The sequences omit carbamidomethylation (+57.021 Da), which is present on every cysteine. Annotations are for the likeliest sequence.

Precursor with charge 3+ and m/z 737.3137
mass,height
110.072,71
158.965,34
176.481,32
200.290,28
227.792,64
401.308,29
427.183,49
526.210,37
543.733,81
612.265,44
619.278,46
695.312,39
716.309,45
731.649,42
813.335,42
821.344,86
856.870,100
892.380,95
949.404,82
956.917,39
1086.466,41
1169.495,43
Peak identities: 110.072 -> imm. H | 427.183 -> b_4 | 543.733 -> y_9²⁺ | 612.265 -> y_10²⁺ | 619.278 -> y_5 | 695.312 -> b_13²⁺ | 716.309 -> y_12²⁺ | 731.649 -> parent-NH3³⁺ | 813.335 -> y_14²⁺ | 821.344 -> y_7 | 856.870 -> y_15²⁺ | 892.380 -> y_16²⁺ | 949.404 -> y_8 | 956.917 -> y_17²⁺ | 1086.466 -> y_9
Peptide matches:
* (-17.03)-QSVEASGHHAHHQSDNSNER	almost certain
Modified residues: cyclisation to pyroglutamate on the N-terminus
Elemental formula: C87H128N34O35
Calculated monoisotopic mass: 2208.9281 Da
Precursor error: -4.0 ppm
Matched intensity: 77%
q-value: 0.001
Species: Mus musculus
Order not shown by the fragments: Q1-V3, G7-H8, H9-A10, S14-D15, N16-R20

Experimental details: Species of origin: Mus musculus. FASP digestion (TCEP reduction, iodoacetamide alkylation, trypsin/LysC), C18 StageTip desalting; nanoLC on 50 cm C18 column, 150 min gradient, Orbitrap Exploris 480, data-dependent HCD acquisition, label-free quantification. Peptides were produced with trypsin as the protease. How were the spectra acquired? On Orbitrap Exploris 480, using HCD.